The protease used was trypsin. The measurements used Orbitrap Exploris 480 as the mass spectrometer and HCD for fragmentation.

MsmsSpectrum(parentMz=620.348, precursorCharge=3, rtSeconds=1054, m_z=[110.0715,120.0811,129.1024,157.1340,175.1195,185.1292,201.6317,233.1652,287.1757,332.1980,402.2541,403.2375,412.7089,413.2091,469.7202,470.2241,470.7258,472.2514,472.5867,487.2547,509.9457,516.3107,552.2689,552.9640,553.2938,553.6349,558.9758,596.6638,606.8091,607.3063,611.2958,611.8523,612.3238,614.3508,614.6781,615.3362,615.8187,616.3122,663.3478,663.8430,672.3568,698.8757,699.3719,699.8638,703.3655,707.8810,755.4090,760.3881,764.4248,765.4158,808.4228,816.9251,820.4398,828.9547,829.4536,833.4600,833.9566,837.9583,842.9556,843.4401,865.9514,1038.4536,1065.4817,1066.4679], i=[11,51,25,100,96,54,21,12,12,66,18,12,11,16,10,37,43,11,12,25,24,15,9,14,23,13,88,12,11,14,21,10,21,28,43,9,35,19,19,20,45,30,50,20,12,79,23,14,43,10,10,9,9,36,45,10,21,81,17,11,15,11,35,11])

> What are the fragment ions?
120.0811	imm. F
157.1340	a2
175.1195	y1
185.1292	b2
201.6317	y3++
332.1980	b3
402.2541	y3
487.2547	y8++
516.3107	b5
558.9758	y14+++
606.8091	y10-H2O++
607.3063	y10-NH3++
614.3508	parent-H2O+++
614.6781	parent-NH3+++
615.8187	y10++
663.3478	y11-H2O++
663.8430	y11-NH3++
672.3568	y11++
698.8757	y12-H2O++
699.3719	y12-NH3++
707.8810	y12++
755.4090	y13-H2O++
764.4248	y13++
828.9547	y14-H2O++
829.4536	y14-NH3++
833.9566	b15-H2O++
837.9583	y14++
842.9556	b15++

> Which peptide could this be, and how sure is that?
AIFLAIKEGRDQDARR
Confidence: 99%